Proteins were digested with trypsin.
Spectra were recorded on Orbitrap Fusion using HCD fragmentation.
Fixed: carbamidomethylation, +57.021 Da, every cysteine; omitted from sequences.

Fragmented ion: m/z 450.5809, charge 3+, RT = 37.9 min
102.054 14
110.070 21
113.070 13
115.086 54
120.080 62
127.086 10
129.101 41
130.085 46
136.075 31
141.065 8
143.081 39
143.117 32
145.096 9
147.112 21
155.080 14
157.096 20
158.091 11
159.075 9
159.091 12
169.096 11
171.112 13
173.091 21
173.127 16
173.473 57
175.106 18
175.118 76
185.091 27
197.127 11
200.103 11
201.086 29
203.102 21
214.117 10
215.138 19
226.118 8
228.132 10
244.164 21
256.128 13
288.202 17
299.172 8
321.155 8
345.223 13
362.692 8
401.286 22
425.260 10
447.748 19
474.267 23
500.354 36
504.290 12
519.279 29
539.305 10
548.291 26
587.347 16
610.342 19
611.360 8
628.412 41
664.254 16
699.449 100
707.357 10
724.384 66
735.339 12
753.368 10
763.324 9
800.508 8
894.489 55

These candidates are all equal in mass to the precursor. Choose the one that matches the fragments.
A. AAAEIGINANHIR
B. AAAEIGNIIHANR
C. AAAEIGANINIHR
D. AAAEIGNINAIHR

AAAEIGINANHIR, candidate A.

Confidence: 0.99
Labelled peaks: 175.118: y1+; 288.202: y2+; 425.260: y3+; 539.305: y4+; 610.342: y5+; 724.384: y6+; 362.692: y6++; 894.489: y8+; 447.748: y8++; 504.290: y9++; 143.081: b2+; 214.117: b3+; 158.091: y1-NH3+; 707.357: y6-NH3+; 115.086: a2+; 299.172: int(INA); 102.054: Imm-E; 110.070: Imm-H